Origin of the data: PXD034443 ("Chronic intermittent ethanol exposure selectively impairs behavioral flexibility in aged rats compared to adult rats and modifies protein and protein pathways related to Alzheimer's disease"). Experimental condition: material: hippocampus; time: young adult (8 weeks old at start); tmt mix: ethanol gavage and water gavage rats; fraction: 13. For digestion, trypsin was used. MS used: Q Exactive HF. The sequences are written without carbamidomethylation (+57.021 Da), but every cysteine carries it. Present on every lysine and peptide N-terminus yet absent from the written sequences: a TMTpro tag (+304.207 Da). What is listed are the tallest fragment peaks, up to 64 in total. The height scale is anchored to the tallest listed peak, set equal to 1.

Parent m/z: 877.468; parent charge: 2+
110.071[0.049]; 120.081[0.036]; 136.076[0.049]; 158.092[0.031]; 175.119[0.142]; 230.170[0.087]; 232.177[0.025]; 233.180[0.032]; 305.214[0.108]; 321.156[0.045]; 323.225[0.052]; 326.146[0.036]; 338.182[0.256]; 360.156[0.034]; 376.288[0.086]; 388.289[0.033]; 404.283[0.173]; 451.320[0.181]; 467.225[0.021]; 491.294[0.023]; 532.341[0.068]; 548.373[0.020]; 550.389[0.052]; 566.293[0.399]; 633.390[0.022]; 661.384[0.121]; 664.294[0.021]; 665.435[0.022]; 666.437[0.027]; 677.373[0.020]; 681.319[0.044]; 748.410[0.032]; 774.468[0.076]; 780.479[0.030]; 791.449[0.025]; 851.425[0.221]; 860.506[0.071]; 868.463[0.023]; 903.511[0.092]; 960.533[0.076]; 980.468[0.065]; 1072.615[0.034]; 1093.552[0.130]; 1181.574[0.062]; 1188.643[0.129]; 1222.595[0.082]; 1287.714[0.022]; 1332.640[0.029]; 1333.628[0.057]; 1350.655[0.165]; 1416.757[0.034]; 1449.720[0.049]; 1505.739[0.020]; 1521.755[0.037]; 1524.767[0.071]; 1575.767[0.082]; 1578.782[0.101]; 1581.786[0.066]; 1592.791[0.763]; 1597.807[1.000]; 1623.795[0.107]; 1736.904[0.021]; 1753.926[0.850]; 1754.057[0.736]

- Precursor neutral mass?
  1752.921 Da, obtained as 2 × (m/z − 1.00728).

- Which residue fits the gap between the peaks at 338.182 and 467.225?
  The gap equals 129.043 and corresponds to glutamate (E), which has a residue mass of 129.043.

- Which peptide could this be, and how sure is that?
  VQELEGLDVEYR
ID confidence: 99%

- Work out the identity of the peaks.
  175.119: y1, 338.182: y2, 467.225: y3, 566.293: y4, 681.319: y5, 851.425: y7, 980.468: y8, 1093.552: y9, 1222.595: y10, 1350.655: y11, 404.283: b1, 532.341: b2, 661.384: b3, 774.468: b4, 903.511: b5, 960.533: b6, 1188.643: b8, 1287.714: b9, 1416.757: b10, 158.092: y1-NH3, 321.156: y2-NH3, 664.294: y5-NH3, 1332.640: y11-H2O, 1333.628: y11-NH3, 376.288: a1, 633.390: a3, 868.463: p-H2O++, 1753.926: p, 136.076: imm. Y, 305.214: whole tag